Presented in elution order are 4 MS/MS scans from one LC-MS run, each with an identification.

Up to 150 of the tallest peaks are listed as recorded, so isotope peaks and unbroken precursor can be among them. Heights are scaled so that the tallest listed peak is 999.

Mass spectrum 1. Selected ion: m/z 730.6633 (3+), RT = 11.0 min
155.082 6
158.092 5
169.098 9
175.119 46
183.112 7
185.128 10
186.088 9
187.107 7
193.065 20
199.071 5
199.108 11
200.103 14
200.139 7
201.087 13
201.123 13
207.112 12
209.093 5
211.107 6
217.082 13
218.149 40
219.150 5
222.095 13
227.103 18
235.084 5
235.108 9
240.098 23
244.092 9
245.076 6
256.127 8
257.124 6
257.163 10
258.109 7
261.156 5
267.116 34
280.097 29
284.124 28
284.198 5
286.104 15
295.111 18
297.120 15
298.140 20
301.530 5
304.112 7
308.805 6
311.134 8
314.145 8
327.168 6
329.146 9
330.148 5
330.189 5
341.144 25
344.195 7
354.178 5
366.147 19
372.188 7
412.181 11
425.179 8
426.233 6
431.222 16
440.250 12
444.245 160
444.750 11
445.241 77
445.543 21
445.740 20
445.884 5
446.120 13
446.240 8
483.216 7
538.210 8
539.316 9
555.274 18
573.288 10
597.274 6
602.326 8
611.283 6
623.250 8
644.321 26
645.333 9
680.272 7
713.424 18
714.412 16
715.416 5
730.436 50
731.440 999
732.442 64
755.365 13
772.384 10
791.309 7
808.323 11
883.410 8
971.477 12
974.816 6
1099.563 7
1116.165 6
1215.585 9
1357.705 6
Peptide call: MYAEQGQPADGAAQQAEPEAK
Confidence in the match: 0.99
Competing matches: n/a
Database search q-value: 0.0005
Observed mass: 2188.968 Da
Ion assignments:
218.149  y2
444.245  y4
573.288  y5
644.321  y6
772.384  y7
971.477  y9
295.111  b2
366.147  b3
623.250  b5
680.272  b6
808.323  b7
200.139  y2-H2O
201.123  y2-NH3
426.233  y4-H2O
555.274  y5-H2O
755.365  y7-NH3
883.410  y8-NH3
791.309  b7-NH3
267.116  a2
200.103  int. GAA
244.092  int. ADG
284.124  int. PAD
298.140  int. AEP
311.134  int. AEQ-H2O
314.145  int. QGQ
329.146  int. AEQ
341.144  int. PADG
354.178  int. GQPA
412.181  int. QPAD
483.216  int. PADGAA
219.150  y2+i

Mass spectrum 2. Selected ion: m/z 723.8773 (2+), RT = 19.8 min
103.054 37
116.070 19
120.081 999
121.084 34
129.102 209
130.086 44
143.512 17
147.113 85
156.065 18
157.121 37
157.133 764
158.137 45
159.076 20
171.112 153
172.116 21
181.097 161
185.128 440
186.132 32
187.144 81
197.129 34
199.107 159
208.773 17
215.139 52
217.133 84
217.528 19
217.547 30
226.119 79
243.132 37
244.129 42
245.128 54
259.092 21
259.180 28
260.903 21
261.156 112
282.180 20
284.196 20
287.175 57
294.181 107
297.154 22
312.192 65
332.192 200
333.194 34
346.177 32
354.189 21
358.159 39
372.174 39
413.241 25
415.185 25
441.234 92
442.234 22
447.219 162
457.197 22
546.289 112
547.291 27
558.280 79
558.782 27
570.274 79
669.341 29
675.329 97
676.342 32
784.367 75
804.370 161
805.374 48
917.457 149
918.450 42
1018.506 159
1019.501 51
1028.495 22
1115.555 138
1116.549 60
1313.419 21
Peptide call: AIFPTLEEVDANK
Confidence in the match: 0.99
Competing matches: n/a
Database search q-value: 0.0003
Observed mass: 1445.740 Da
Ion assignments:
147.113  y1
261.156  y2
447.219  y4
546.289  y5
675.329  y6
804.370  y7
917.457  y8
1018.506  y9
558.280  y10^2
185.128  b2
332.192  b3
1115.555  b10
129.102  y1-H2O
130.086  y1-NH3
244.129  y2-NH3
157.133  a2
171.112  int. PT-CO
181.097  int. PT-H2O
187.144  int. TL-CO
197.129  int. TL-H2O
199.107  int. PT
215.139  int. TL
217.133  int. FP-CO
243.132  int. LE
245.128  int. FP
259.092  int. EE
294.181  int. PTL-H2O
312.192  int. PTL
346.177  int. FPT
358.159  int. EEV
372.174  int. LEE
415.185  int. EVDA
441.234  int. PTLE
570.274  int. PTLEE
669.341  int. PTLEEV
120.081  immonium F
121.084  immonium F+i
158.137  a2+i
172.116  int. PT-CO+i
186.132  b2+i
333.194  b3+i
442.234  int. PTLE+i
547.291  y5+i
558.782  y10^2+i
805.374  y7+i
1019.501  y9+i
1116.549  b10+i

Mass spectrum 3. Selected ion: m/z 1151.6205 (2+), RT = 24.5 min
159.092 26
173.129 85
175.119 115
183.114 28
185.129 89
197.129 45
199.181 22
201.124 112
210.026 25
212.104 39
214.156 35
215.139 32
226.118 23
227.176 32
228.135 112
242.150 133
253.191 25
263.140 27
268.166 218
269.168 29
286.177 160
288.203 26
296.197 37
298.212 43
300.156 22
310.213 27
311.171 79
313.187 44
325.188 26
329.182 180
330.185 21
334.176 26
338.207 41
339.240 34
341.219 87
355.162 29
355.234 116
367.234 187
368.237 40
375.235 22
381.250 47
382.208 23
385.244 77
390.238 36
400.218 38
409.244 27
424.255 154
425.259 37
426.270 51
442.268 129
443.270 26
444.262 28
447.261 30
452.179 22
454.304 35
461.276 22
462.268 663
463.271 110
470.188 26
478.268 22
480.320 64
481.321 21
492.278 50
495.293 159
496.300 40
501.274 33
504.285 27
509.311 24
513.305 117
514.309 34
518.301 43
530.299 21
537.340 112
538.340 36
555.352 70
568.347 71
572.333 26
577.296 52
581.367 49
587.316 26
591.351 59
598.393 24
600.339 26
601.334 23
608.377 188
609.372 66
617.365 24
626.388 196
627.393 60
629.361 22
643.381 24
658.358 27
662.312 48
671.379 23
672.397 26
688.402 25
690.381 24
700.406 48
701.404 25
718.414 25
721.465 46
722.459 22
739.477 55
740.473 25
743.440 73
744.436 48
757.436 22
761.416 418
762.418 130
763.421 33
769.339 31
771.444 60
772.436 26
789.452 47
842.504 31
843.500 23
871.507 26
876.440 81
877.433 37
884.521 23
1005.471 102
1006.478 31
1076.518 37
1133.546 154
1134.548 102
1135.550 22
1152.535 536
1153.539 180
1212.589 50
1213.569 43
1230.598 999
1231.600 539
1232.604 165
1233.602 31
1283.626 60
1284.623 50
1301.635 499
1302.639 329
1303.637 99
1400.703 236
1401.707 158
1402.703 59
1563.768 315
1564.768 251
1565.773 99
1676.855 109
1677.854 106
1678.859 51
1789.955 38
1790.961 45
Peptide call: AITVQLIYVAPGAEDALDSSLR
Confidence in the match: 0.99
Competing matches: n/a
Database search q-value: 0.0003
Observed mass: 2301.226 Da
Ion assignments:
175.119  y1
288.203  y2
375.235  y3
462.268  y4
577.296  y5
690.381  y6
761.416  y7
876.440  y8
1076.518  y10
1133.546  y11
1230.598  y12
1301.635  y13
1400.703  y14
1563.768  y15
1676.855  y16
185.129  b2
286.177  b3
385.244  b4
513.305  b5
626.388  b6
739.477  b7
444.262  y4-H2O
1212.589  y12-H2O
1213.569  y12-NH3
1283.626  y13-H2O
268.166  b3-H2O
367.234  b4-H2O
495.293  b5-H2O
608.377  b6-H2O
721.465  b7-H2O
884.521  b8-H2O
598.393  a6
173.129  int. TV-CO
183.114  int. TV-H2O
197.129  int. IT-H2O
199.181  int. LI-CO
201.124  int. TV
214.156  int. QL-CO
215.139  int. IT
226.118  int. APG
227.176  int. LI
228.135  int. VQ
242.150  int. QL
263.140  int. YV
300.156  int. DAL
311.171  int. TVQ-H2O
325.188  int. VAPG
329.182  int. TVQ
334.176  int. YVA
341.219  int. VQL
355.162  int. PGAE
355.234  int. QLI
390.238  int. LIY
442.268  int. ITVQ
447.261  int. IYVA
454.304  int. VQLI
470.188  int. PGAED
518.301  int. QLIY
269.168  b3-H2O+i
330.185  int. TVQ+i
368.237  b4-H2O+i
443.270  int. ITVQ+i
463.271  y4+i
496.300  b5-H2O+i
514.309  b5+i
627.393  b6+i
762.418  y7+i
763.421  y7+2i
1134.548  y11+i
1135.550  y11+2i
1231.600  y12+i
1232.604  y12+2i
1233.602  y12+3i
1284.623  y13-H2O+i
1302.639  y13+i
1303.637  y13+2i
1401.707  y14+i
1402.703  y14+2i
1564.768  y15+i
1565.773  y15+2i
1677.854  y16+i
1678.859  y16+2i

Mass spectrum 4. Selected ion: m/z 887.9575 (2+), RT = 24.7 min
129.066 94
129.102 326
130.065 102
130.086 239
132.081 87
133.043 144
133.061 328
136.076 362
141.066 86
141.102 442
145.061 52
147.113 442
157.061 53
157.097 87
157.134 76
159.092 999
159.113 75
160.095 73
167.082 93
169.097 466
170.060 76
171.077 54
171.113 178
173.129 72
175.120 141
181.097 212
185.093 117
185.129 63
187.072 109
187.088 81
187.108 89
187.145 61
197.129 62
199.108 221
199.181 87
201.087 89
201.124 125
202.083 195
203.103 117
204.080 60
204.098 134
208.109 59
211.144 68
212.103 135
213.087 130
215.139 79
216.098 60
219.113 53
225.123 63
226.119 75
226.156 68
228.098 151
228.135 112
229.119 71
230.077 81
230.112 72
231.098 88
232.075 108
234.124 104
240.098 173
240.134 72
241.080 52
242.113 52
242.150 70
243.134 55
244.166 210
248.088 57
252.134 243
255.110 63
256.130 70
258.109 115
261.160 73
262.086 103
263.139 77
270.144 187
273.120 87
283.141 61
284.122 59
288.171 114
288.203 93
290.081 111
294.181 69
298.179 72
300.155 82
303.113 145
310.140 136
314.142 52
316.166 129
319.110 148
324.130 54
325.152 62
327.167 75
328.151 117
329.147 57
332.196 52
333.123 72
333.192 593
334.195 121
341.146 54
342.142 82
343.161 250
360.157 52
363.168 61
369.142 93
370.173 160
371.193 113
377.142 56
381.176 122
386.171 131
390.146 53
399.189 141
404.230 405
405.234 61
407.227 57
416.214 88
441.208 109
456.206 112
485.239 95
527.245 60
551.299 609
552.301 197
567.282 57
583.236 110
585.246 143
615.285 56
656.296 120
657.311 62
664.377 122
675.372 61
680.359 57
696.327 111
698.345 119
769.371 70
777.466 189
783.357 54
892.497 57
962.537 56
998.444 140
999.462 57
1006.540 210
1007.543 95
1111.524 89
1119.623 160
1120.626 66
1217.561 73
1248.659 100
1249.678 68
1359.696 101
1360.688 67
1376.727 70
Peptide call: APTEQEINDLIFAWK
Confidence in the match: 0.99
Competing matches: n/a
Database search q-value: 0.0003
Observed mass: 1773.900 Da
Ion assignments:
147.113  y1
333.192  y2
404.230  y3
551.299  y4
664.377  y5
777.466  y6
892.497  y7
1006.540  y8
1119.623  y9
1248.659  y10
1376.727  y11
169.097  b2
270.144  b3
399.189  b4
527.245  b5
656.296  b6
769.371  b7
998.444  b9
1111.524  b10
129.102  y1-H2O
130.086  y1-NH3
316.166  y2-NH3
1359.696  y11-NH3
680.359  y11-NH3^2
252.134  b3-H2O
381.176  b4-H2O
141.102  a2
242.150  a3
371.193  a4
171.113  int. PT-CO
181.097  int. PT-H2O
199.108  int. PT
201.124  int. DL-CO
202.083  int. ND-CO
203.103  int. TE-CO
213.087  int. TE-H2O
215.139  int. EI-CO
219.113  int. FA
225.123  int. EI-H2O
228.135  int. IN
229.119  int. DL
230.077  int. ND
230.112  int. EQ-CO
231.098  int. TE
240.098  int. EQ-H2O
243.134  int. EI
258.109  int. EQ
261.160  int. IF
310.140  int. PTE-H2O
328.151  int. PTE
332.196  int. IFA
343.161  int. IND
456.206  int. PTEQ
485.239  int. QEIN
159.092  immonium W
160.095  immonium W+i
334.195  y2+i
405.234  y3+i
552.301  y4+i
1007.543  y8+i
1120.626  y9+i
1360.688  y11-NH3+i

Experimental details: Digest: trypsin. Tandem mass spectra were obtained on Q Exactive by means of HCD fragmentation.